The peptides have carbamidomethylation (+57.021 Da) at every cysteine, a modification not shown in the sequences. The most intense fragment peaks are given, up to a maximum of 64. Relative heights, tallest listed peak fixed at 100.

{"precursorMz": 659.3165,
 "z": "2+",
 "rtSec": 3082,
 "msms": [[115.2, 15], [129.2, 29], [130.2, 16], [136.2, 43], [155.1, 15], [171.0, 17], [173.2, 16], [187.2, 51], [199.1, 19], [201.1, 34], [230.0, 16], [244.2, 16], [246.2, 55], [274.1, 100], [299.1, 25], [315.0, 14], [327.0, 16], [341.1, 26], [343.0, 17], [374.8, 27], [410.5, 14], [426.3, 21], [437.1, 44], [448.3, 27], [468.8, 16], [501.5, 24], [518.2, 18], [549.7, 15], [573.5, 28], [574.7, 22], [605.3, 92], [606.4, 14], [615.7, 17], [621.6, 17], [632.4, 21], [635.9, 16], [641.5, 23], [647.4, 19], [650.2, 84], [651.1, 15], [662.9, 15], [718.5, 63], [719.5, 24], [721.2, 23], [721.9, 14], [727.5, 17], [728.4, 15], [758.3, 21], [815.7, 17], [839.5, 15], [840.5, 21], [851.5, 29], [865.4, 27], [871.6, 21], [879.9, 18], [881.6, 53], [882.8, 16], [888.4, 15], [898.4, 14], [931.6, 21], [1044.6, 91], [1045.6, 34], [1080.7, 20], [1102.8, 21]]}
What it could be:
1. SWYYISQNTR	99%
Mods: none
Error: +2.7 ppm
Source protein: Cell envelope protein SmpA (BK022_07570, A0A1S1P753)
Position in protein: 70-79
Measured neutral mass: 1316.618 Da
Residues whose order the peaks leave open: S1-W2, Q7-R10
Identified fragments: 518.2: y4; 605.3: y5; 718.5: y6; 881.6: y7; 1044.6: y8; 274.1: b2; 437.1: b3; 246.2: a2; 650.2: precursor-H2O^2; 136.2: imm(Y); 606.4: y5 iso1; 719.5: y6 iso1; 882.8: y7 iso1; 1045.6: y8 iso1

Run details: Sample species: Methylorubrum extorquens PA1. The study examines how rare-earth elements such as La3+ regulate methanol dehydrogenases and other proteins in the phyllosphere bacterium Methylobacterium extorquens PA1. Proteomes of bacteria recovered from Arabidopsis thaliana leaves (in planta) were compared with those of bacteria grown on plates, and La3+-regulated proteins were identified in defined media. The sample: strain: PA1; material: bacterial cells. Proteolytic enzyme: trypsin. Run on Orbitrap Fusion, fragmented with HCD. Fragment masses are of low resolution, good to about 0.5 m/z.